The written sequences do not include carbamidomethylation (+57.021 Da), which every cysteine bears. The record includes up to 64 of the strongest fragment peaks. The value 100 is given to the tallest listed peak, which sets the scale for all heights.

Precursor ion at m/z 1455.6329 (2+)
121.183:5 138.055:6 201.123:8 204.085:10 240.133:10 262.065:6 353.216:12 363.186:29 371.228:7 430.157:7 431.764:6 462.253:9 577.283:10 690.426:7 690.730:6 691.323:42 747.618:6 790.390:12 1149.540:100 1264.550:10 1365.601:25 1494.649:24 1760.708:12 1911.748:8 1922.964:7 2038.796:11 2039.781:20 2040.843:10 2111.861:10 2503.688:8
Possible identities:
  AVSIAQDDAGADDWETDPDFVNDVSEK via the M+1 peak | 90%
Mods: none | Elemental formula: C123H181N31O51 | Monoisotopic mass: 2908.2523 Da | Backbone bonds with an ion: 10 of 26 | Species: Homo sapiens | Neutral mass: 2909.251 Da (M+1 peak)
Annotated peaks:
y3	363.19
y4	462.25
y5	577.28
y6	691.32
y7	790.39
y10	1149.54
y11	1264.55
y12	1365.60
y13	1494.65
b4	371.23
b17	1760.71
b3-H2O	240.13
b4-H2O	353.22
internal SI	201.12
internal AQDD	430.16

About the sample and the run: Source organism: Homo sapiens. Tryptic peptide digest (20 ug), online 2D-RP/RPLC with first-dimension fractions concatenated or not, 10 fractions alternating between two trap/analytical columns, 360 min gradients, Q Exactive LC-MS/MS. Sample details: fraction: 07. Fragmentation type: HCD.